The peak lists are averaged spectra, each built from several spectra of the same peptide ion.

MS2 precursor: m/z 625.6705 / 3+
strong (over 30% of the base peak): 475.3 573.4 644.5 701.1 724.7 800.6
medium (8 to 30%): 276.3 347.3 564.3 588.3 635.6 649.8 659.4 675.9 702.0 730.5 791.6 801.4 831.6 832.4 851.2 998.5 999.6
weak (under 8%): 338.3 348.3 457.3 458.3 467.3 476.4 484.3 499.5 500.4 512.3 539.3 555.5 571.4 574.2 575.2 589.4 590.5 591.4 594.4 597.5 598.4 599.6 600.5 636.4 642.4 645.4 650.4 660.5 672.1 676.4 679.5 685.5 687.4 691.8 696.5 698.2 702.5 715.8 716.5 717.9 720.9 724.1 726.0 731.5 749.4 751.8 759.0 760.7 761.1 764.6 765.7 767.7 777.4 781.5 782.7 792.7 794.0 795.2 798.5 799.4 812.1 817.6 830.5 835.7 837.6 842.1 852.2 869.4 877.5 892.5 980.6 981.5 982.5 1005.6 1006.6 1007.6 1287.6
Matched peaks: 276.3 y2, 347.3 y3, 457.3 y4-H2O, 458.3 y4-NH3, 467.3 b4-NH3, 475.3 y4, 476.4 y4 M+1, 484.3 b4, 539.3 y10 2+, 564.3 b10-H2O 2+, 573.4 b10 2+, 588.3 y5, 589.4 y5 M+1, 635.6 b12-H2O 2+, 642.4 y6-NH3, 644.5 b12 2+, 659.4 y6, 660.5 y6 M+1, 696.5 y13 2+, 701.1 b13 2+, 730.5 y7, 731.5 y7 M+1, 791.6 b15-H2O 2+, 798.5 b7, 799.4 b7 M+1, 800.6 b15 2+, 817.6 y15 2+, 851.2 b16 2+, 877.5 y8, 998.5 b9, 999.6 b9 M+1, 1287.6 b12
Candidate: QLLESNIAEFAALQATR
Match probability: 0.99
Molecular formula: C82H135N23O27 | Monoisotopic mass: 1873.9898 Da | Matched intensity: 51% | Bonds covered: 11 of 16 | Protein's organism: Escherichia coli | Order taken from the database: Q1-L2, L3-E4, S5-I7, A8-E9

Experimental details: In terms of species, the sample is from Escherichia coli. The fragments were produced by CID. Fragment masses are of low resolution, good to about 0.5 m/z.